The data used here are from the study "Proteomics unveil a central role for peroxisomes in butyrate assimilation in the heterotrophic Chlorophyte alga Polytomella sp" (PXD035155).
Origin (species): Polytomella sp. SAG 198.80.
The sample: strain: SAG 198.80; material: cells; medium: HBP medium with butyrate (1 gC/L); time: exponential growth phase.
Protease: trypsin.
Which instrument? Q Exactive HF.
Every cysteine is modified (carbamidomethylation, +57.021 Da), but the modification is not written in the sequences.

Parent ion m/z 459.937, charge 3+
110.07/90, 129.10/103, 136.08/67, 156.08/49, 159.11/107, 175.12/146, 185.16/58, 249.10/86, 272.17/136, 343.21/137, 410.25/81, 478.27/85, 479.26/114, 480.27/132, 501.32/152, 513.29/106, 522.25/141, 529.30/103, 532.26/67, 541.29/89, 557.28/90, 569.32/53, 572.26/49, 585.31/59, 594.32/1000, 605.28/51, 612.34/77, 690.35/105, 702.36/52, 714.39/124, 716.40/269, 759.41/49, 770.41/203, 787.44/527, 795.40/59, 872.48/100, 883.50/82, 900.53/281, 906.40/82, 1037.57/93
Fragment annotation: 175.12 (y1 +R); 501.32 (y4 +NVI); 716.40 (y6 +SQ); 787.44 (y7 +A); 900.53 (y8 +I); 1037.57 (y9 +H); 478.27 (b4); 612.34 (y5-17); 770.41 (y7-17); 883.50 (y8-17); 185.16 (a2); 110.07 (imm H)
Ranked matches: {"LVQHIASQNVIR": "high"}
Modified residues: none; Elemental formula: C60H104N20O17; Monoisotopic mass: 1376.7888 Da; Bonds covered: 6 of 11; Measured neutral mass: 1376.789 Da